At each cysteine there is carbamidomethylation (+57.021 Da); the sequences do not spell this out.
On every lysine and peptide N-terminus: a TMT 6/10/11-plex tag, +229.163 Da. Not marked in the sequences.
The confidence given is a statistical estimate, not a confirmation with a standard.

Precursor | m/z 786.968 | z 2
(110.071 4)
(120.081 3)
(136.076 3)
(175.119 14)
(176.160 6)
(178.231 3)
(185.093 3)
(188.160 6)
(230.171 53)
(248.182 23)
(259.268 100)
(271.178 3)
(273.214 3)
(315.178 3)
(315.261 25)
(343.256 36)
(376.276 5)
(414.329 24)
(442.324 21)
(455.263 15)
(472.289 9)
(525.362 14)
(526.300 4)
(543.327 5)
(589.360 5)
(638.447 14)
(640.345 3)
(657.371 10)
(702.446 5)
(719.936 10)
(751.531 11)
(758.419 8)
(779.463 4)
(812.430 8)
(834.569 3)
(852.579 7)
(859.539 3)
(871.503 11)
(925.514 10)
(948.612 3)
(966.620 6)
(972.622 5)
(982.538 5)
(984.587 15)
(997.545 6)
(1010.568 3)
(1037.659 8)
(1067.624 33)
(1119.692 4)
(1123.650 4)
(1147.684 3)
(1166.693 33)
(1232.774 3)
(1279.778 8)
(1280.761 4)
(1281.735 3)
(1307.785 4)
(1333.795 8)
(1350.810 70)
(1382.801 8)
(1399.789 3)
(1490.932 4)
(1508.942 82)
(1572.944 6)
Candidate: LVM[Oxidation]LLTNAPSIR (confidence 0.99)
Chemical formula: C67[13C]4H126N17[15N]O19S
Theoretical neutral mass: 1571.9272 Da
Matched intensity: 48%
From protein: Lysine--tRNA ligase (lysS, P37477)
Residues: 477-488
Observed mass: 1571.921 Da
Identified fragments: y1 at 175.12 | y4 at 472.29 | y5 at 543.33 | y6 at 657.37 | y7 at 758.42 | y8 at 871.50 | y9 at 984.59 | b1 at 343.26 | b2 at 442.32 | b3 at 589.36 | b4 at 702.45 | y2-NH3 at 271.18 | y4-NH3 at 455.26 | y5-NH3 at 526.30 | y6-NH3 at 640.35 | y10-CH4SO at 1067.62 | y11-CH4SO at 1166.69 | b3-CH4SO at 525.36 | b4-CH4SO at 638.45 | b5-CH4SO at 751.53 | b6-CH4SO at 852.58 | b7-CH4SO at 966.62 | b8-CH4SO at 1037.66 | a1 at 315.26 | a2 at 414.33 | precursor at 1572.94 | intact tag at 230.17

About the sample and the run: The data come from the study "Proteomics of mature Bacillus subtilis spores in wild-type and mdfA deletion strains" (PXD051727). The sample was prepared from Bacillus subtilis PY79. The peptides result from digestion with trypsin. Instrument for these spectra: Orbitrap Fusion.